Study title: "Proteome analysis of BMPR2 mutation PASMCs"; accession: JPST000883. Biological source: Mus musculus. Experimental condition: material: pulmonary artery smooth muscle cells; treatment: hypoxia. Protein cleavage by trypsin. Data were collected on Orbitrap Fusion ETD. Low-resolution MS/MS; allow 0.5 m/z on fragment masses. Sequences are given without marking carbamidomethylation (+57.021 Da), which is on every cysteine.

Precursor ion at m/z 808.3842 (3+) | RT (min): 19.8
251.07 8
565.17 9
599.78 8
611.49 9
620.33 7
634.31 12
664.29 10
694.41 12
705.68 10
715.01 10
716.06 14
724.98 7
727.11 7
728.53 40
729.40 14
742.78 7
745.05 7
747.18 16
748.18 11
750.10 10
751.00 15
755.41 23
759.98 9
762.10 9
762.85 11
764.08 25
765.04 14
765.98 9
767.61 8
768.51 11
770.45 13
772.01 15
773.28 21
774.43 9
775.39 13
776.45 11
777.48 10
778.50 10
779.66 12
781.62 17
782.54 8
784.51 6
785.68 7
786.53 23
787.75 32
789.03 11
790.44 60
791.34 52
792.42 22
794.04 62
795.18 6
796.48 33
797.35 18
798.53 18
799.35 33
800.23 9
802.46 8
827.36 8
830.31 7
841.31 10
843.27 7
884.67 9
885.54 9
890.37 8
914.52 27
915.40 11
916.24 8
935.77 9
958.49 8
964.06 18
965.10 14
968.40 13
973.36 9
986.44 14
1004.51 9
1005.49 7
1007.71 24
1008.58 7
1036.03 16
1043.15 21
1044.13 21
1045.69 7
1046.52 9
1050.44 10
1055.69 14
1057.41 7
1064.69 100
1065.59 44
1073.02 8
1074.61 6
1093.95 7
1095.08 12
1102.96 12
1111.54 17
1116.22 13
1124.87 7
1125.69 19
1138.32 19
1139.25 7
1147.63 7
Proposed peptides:
- MFGGSGTSSRPSSNRSYVTTSTR, probability 99%
Modified residues: none; Chemical formula: C98H159N33O37S; Precursor error: +0.5 ppm; Explained intensity: 13%; Cleavages seen: 7 of 22; Protein: Vimentin (Vim, P20152); Organism: Mus musculus
Fragment ions:
  565.17 y5
  664.29 y6
  827.36 y7
  914.52 y8
  728.53 y13++
  1073.02 y21++
  968.40 b10
  755.41 b15++
  799.35 b16++
  1074.61 b21++
  251.07 a2
  915.40 y8 13C